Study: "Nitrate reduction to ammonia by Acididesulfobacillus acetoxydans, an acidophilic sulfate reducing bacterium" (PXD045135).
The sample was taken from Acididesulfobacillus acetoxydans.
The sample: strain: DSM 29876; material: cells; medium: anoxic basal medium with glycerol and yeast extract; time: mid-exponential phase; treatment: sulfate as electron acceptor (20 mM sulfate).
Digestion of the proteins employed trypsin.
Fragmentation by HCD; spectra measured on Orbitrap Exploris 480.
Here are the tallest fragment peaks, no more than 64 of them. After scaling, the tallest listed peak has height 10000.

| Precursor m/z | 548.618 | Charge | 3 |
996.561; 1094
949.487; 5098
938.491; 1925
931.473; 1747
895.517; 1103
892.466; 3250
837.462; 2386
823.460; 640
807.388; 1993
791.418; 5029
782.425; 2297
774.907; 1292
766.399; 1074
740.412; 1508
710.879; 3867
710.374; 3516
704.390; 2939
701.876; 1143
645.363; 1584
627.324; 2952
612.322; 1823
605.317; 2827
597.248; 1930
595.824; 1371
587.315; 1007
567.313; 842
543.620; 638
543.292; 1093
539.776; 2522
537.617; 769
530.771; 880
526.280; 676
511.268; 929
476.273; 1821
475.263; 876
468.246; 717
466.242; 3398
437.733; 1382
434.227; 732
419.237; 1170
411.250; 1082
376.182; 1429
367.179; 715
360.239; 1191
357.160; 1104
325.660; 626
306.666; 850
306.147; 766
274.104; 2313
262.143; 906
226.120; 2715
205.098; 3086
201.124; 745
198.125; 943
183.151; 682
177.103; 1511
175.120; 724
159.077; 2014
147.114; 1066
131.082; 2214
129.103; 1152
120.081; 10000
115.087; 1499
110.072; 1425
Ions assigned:
ion	m/z
y1	175.120
y3	411.250
y4	526.280
y5	627.324
y6	740.412
y7	837.462
y7^2	419.237
b6	597.248
b8	807.388
a2	115.087
immonium H	110.072
Call: AAMDHAPLPLTDHVR 0.99
Mods: none; Elemental formula: C71H114N22O21S; Monoisotopic mass: 1642.8250 Da; Matched intensity: 15%; Bonds covered: 7 of 14; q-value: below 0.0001; Protein match: Glycosyl transferase, family 1 (DEACI_0547, A0A8S0Y250); Observed mass: 1642.832 Da; Residues whose order the peaks leave open: A1-A6, P7-L8, H13-V14
Probably co-isolated: SADIYLGETK [z=2] - y1 147.114, b2 159.077, b3 274.104, y4 434.227, y6 710.374, y7 823.460, y8 938.491